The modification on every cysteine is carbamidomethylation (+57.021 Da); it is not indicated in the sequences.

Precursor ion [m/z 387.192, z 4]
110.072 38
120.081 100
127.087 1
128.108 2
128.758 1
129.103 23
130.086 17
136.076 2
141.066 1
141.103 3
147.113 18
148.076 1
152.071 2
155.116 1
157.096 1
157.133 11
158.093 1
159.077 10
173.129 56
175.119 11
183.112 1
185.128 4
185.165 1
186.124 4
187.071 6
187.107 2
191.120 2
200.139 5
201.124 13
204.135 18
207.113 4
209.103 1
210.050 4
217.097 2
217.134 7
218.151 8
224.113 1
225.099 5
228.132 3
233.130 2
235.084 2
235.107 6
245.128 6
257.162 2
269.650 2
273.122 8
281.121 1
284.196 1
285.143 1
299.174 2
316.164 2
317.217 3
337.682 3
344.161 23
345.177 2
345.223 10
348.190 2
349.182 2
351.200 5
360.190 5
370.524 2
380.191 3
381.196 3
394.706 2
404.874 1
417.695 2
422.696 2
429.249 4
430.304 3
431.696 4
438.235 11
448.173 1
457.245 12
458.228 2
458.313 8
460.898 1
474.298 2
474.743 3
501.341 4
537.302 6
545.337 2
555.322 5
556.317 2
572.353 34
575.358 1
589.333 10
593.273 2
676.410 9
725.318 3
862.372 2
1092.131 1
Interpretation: FDASHTVNHVSFGK, probability 99%
Calculated mass: 1544.7372 Da
Explained intensity: 40%
Cleavages seen: 8 of 13
Assignments: y1 147.113; y2 204.135; y3 351.200; y4 438.235; y5 537.302; y6 2+ 337.682; y7 2+ 394.706; y11 3+ 404.874; y1-H2O 129.103; y1-NH3 130.086; y2-H2O 186.124; y2-NH3 187.107; a2 235.107; imm H 110.072; imm F 120.081

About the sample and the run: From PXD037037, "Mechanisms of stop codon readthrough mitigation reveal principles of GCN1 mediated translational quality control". Species in the dataset: Caenorhabditis elegans and Homo sapiens. Cleavage enzyme: trypsin. Recorded with HCD fragmentation (instrument: Q Exactive HF).